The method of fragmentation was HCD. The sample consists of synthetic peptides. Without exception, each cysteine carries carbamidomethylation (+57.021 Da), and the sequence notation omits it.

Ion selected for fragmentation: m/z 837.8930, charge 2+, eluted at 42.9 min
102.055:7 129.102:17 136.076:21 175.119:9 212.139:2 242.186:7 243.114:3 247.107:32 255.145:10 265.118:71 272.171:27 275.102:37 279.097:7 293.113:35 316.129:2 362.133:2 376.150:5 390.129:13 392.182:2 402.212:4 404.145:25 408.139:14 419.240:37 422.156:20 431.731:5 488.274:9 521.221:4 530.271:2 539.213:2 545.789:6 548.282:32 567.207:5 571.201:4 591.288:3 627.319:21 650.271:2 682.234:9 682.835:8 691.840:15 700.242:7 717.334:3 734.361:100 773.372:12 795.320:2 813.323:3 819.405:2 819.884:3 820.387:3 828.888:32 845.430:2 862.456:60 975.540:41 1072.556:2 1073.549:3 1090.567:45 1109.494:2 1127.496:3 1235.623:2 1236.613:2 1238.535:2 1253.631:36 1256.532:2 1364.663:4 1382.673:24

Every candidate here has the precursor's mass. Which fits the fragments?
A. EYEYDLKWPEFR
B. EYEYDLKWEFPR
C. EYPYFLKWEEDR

B.

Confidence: 99%
Explained peaks:
734.361 y5
265.118 a2
862.456 y6
1090.567 y8
975.540 y7
275.102 b2-H2O
419.240 y3
1253.631 y9
293.113 b2
828.888 precursor-H2O++
548.282 y4
272.171 y2
404.145 b3-H2O
1382.673 y10
627.319 y9++
136.076 imm Y
422.156 b3
691.840 y10++
408.139 int EYD
390.129 int EYD-H2O
773.372 y11++
255.145 y2-NH3
682.234 b5-H2O
488.274 y7++
175.119 y1
682.835 y10-H2O++
242.186 int LK
279.097 int YD
102.055 a1
700.242 b5
545.789 y8++
431.731 y6++
567.207 b4-H2O
521.221 int EYDL
571.201 int YEYD
1364.663 y10-H2O
402.212 y3-NH3
813.323 b6
1073.549 y8-NH3
1127.496 b8
591.288 int KWEF
717.334 y5-NH3
392.182 int YDL
1236.613 y9-NH3
1109.494 b8-H2O
845.430 y6-NH3
1235.623 y9-H2O
795.320 b6-H2O
530.271 y4-H2O
1238.535 b9-H2O
1072.556 y8-H2O
316.129 int WE